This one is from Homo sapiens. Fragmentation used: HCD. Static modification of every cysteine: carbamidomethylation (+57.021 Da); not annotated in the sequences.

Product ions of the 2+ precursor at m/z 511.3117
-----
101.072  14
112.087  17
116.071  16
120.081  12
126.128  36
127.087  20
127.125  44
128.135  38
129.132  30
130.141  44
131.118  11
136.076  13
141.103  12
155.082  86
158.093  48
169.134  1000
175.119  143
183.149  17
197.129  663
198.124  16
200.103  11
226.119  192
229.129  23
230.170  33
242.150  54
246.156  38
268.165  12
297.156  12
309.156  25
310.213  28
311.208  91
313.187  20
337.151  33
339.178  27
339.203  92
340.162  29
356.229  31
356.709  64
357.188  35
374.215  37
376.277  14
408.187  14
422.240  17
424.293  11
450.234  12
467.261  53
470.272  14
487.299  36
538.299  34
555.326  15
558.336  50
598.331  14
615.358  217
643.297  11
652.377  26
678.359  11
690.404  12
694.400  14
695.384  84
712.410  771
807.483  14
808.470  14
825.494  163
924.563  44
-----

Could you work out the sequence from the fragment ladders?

Precursor at m/z 511.3117 and 2+, hence neutral mass 1020.609 Da.

y-ion ladder, read starting at the C-terminus, from H2O plus a proton (19.018):
y1 175.119: +156.101 = R
y2 246.156: +71.037 = A
y3 374.215: +128.059 = Q
y4 487.299: +113.084 = L/I
y5 558.336: +71.037 = A
y6 615.358: +57.022 = G
y7 712.410: +97.052 = P
y8 825.494: +113.084 = L/I
y9 924.563: +99.069 = V
Subtracting the last y ion from MH+: 97.05 = P

b ions read from the N-terminal end; the starting point is a proton (1.007):
b2 197.129: +196.122 = possibly P + V (order not shown)
b3 310.213: +113.084 = L/I

The match is PVLPGALQAR (calculated mass 1020.608 Da). Telling L from I takes more than these masses.

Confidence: very high
Peak labels: 175.12 [y1], 246.16 [y2], 374.22 [y3], 487.30 [y4], 558.34 [y5], 615.36 [y6], 712.41 [y7], 356.71 [y7^2], 825.49 [y8], 924.56 [y9], 197.13 [b2], 310.21 [b3], 158.09 [y1-17], 229.13 [y2-17], 357.19 [y3-17], 470.27 [y4-17], 598.33 [y6-17], 695.38 [y7-17], 808.47 [y8-17], 169.13 [a2], 127.09 [int PG-28], 155.08 [int PG], 200.10 [int QA], 226.12 [int PGA], 242.15 [int LQ], 268.17 [int LPG], 313.19 [int ALQ], 339.20 [int LPGA], 467.26 [int PGALQ], 538.30 [int PGALQA], 101.07 [imm(Q)], 112.09 [imm(R-17)]